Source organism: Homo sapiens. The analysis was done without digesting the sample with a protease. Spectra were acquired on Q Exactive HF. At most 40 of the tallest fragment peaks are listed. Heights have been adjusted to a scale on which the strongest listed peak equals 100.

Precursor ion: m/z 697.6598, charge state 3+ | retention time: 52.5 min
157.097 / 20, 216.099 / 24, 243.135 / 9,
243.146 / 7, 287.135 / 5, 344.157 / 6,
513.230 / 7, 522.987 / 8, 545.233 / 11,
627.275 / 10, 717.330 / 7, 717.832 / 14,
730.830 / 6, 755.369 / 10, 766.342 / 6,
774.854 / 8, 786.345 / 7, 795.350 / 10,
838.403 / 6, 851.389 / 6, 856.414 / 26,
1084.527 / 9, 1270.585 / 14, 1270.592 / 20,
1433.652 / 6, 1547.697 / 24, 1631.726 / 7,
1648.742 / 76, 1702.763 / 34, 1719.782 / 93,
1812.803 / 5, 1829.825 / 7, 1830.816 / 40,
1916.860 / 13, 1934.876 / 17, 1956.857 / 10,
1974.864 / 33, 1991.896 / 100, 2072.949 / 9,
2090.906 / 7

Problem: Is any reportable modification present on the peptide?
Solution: No modifications to list.

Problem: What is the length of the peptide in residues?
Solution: Peptide length = 19 residues.

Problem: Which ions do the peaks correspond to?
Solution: y4 at 513.23 | y5 at 627.28 | y6 at 755.37 | y7 at 856.41 | y9 at 1084.53 | y11 at 1270.59 | y12 at 1433.65 | y12^2 at 717.33 | y13 at 1547.70 | y14 at 1648.74 | y15 at 1719.78 | y17 at 1934.88 | y18 at 1991.90 | b2 at 157.10 | b17 at 1830.82 | y2-H2O at 243.14 | y7-H2O at 838.40 | y14-NH3 at 1631.73 | y15-NH3 at 1702.76 | y15-H2O^2 at 851.39 | y16-H2O at 1829.83 | y17-H2O at 1916.86 | y18-NH3 at 1974.86 | b17-H2O at 1812.80 | int SQ at 216.10 | int KN at 243.15 | int SQA at 287.14 | int GSQA at 344.16

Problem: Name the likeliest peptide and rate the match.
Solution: VGSQATNYGEDLTKNHDEL, very high, 99%

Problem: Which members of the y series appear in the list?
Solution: y4, y5, y6, y7, y9, y11, y12, y13, y14, y15, y17 and y18.

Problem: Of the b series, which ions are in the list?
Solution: b2 and b17.

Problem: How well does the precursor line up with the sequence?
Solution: We calculate m/z 697.6590, so the error is +1.1 ppm.

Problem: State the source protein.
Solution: Reticulocalbin-1 (RCN1, Q15293), residues 313 to 331.